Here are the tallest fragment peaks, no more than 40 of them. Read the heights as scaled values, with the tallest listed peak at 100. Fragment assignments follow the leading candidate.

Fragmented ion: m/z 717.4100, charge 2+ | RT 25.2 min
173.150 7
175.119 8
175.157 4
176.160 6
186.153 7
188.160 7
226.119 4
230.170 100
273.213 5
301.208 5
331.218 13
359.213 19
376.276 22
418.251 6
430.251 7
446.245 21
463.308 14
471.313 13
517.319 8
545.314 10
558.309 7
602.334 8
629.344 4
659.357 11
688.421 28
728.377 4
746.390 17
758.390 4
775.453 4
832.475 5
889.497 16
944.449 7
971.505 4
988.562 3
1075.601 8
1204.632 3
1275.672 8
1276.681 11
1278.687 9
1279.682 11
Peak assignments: 376.276 -> y1 +K(+229.16), 463.308 -> y2 +S, 688.421 -> y4 +PQ, 775.453 -> y5 +S, 832.475 -> y6 +G, 889.497 -> y7 +G, 988.562 -> y8 +V, 1075.601 -> y9 +S, 359.213 -> b1 +(+229.16)-E, 446.245 -> b2 +S, 545.314 -> b3 +V, 602.334 -> b4 +G, 659.357 -> b5 +G, 746.390 -> b6 +S, 971.505 -> b8 +PQ, 728.377 -> b6-H2O, 331.218 -> a1, 418.251 -> a2, 517.319 -> a3, 226.119 -> internal-PQ, 230.170 -> cleaved tag
Hits:
1. (+229.16)-ESVGGSPQSK(+229.16) - 0.99
PTMs: a TMT 6/10/11-plex tag on the N-terminus and a TMT 6/10/11-plex tag on K10 | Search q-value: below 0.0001 | Source protein: Dematin (Dmtn, Q9WV69) | Position in protein: 151-160 | Organism: Mus musculus | Order not shown by the fragments: P7-Q8

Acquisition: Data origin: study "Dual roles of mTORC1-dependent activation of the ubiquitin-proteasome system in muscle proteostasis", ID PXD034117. This sample is of Mus musculus origin. The sample: material: skeletal muscle. Protease for the digest: trypsin. The mass spectrometer was Q Exactive HF.